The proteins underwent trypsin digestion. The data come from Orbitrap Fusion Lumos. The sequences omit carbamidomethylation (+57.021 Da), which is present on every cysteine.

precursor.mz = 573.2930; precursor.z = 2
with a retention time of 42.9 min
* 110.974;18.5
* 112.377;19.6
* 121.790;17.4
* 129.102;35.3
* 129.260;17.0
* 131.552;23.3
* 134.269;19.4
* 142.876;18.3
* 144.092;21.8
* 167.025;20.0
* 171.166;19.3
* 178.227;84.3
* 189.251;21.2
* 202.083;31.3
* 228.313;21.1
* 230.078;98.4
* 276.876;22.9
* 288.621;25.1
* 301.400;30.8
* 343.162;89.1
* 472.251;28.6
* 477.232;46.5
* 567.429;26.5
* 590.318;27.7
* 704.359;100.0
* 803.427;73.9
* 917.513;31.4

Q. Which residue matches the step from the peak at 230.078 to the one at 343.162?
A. The gap amounts to 113.084; the matching residue is leucine or isoleucine (L/I) at residue mass 113.084.

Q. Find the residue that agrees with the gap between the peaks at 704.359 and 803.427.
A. A residue mass of 99.068, that of valine (V), matches the observed gap of 99.068.

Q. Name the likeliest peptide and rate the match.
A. NDLVNLSNEK [99%]

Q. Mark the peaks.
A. 477.232 y4 | 590.318 y5 | 704.359 y6 | 803.427 y7 | 230.078 b2 | 343.162 b3 | 129.102 y1-H2O | 202.083 a2

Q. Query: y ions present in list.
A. y4, y5, y6 and y7.

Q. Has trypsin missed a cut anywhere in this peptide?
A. There are none.

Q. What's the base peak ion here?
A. For m/z 704.359, the assignment is y6: the last 6 residues (NLSNEK), charge 1+.